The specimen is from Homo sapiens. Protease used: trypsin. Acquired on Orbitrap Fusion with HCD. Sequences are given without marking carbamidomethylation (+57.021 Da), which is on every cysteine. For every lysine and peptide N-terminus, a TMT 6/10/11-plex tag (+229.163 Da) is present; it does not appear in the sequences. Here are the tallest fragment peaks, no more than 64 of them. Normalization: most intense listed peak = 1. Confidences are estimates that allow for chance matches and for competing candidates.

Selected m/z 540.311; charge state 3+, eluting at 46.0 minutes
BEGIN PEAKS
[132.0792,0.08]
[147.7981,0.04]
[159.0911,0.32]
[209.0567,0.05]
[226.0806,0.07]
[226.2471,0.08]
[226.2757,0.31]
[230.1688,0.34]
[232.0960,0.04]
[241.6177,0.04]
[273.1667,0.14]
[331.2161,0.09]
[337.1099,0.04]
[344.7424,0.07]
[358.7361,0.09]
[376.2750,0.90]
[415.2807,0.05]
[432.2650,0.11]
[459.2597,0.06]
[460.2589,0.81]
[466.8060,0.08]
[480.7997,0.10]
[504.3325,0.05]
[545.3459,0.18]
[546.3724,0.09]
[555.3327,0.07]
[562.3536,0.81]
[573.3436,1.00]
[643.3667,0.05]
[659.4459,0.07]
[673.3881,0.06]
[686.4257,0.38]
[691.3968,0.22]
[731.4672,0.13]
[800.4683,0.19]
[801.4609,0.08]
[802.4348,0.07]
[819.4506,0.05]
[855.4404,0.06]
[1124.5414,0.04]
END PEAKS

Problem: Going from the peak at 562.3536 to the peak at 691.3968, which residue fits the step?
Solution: Subtraction gives 129.0432, which matches the residue mass of glutamate (E) (129.0426).

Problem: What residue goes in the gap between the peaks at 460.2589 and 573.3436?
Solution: Spacing 113.0847 -> leucine or isoleucine (L/I), residue mass 113.0841.

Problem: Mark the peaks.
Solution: y1 +K 376.2750; y2 +W 562.3536; y3 +E 691.3968; y4 +Q 819.4506; b1 +T 331.2161; b2 +E 460.2589; b3 +I 573.3436; b4 +L 686.4257; b5 +N 800.4683; y2-17^2+ 273.1667; y3-18 673.3881; y4-17 802.4348; b3-18 555.3327; a2 432.2650; a3 545.3459; Imm-W 159.0911; intact tag 230.1688

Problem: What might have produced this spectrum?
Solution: TEILNQEWK (confidence 99%)

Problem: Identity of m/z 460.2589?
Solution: The m/z 460.2589 peak is b2, meaning the first 2 residues (TE), charge 1+.